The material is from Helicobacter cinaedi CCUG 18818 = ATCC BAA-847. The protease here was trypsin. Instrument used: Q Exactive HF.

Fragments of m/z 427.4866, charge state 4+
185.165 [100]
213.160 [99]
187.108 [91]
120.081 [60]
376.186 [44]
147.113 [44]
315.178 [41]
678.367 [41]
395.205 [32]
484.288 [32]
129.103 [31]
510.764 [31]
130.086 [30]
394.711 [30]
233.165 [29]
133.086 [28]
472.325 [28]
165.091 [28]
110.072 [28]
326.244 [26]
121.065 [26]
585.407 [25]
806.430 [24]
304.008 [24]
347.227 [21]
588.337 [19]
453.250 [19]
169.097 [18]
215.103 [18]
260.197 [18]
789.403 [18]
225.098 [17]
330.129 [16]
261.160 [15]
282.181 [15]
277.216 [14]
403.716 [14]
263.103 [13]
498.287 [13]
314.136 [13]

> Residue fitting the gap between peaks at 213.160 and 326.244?
The spacing comes out at 113.084. That corresponds to leucine or isoleucine (L/I), residue mass 113.084.

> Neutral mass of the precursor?
That works out to 1705.917 Da: (m/z − 1.00728) × 4.

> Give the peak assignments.
ion	m/z
a2	185.165
b2	213.160
int(DV-CO)	187.108
immonium F	120.081
int(LFD)	376.186
y1	147.113
y6	678.367
y7-NH3(2+)	395.205
y4	484.288
y1-H2O	129.103
y9(2+)	510.764
y1-NH3	130.086
y7-H2O(2+)	394.711
int(LF-CO)	233.165
immonium H	110.072
b3	326.244
y7	806.430
y3	347.227
b5	588.337
y8(2+)	453.250
int(DV)	215.103
y2	260.197
y7-NH3	789.403
int(HS)	225.098
int(DVD)	330.129
int(LF)	261.160
y7(2+)	403.716
int(FD)	263.103

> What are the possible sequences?
IVLFDVDVQGHHSIK
ID confidence: firm